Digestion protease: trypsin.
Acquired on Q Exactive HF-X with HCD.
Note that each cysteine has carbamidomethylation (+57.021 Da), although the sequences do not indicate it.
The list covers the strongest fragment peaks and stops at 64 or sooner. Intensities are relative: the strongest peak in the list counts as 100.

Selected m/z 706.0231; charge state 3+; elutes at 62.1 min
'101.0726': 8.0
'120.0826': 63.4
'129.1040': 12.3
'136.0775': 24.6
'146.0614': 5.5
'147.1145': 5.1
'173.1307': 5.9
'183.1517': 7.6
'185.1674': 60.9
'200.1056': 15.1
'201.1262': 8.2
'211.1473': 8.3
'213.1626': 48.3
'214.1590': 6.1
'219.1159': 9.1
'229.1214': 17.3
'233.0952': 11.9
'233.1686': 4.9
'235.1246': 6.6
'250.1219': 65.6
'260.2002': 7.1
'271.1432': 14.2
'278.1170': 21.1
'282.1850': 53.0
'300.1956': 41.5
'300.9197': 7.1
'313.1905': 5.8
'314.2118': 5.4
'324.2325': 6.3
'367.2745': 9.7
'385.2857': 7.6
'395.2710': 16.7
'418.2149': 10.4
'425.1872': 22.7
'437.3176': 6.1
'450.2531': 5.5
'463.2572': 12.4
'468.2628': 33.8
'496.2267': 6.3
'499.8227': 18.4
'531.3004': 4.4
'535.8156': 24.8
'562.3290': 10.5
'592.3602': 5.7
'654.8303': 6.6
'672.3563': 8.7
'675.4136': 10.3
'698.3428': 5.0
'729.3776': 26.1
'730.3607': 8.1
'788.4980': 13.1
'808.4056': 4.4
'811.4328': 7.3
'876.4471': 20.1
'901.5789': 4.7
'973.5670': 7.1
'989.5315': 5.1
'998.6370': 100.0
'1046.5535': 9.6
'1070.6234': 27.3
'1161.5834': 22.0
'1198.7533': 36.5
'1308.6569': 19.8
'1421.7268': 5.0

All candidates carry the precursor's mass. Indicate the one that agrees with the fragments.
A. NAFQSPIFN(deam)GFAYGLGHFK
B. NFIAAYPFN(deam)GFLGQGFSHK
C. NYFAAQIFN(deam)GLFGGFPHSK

Chosen: C (NYFAAQIFN(deam)GLFGGFPHSK). Looking at matched b and y ions, we get 1 for A, 1 for B and 15 for C.

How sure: confident
Labelled peaks: [(101.0726, "Q immonium"), (120.0826, "F immonium"), (129.1040, "y1-H2O"), (136.0775, "Y immonium"), (147.1145, "y1"), (250.1219, "a2"), (271.1432, "int AAQ"), (278.1170, "b2"), (313.1905, "int AQI"), (418.2149, "int FAAQ"), (425.1872, "b3"), (450.2531, "y4-H2O"), (468.2628, "y4"), (496.2267, "b4"), (654.8303, "y12 2+"), (672.3563, "y6"), (729.3776, "y7"), (808.4056, "b7"), (876.4471, "y8"), (989.5315, "y9"), (1046.5535, "y10"), (1161.5834, "y11"), (1308.6569, "y12"), (1421.7268, "y13")]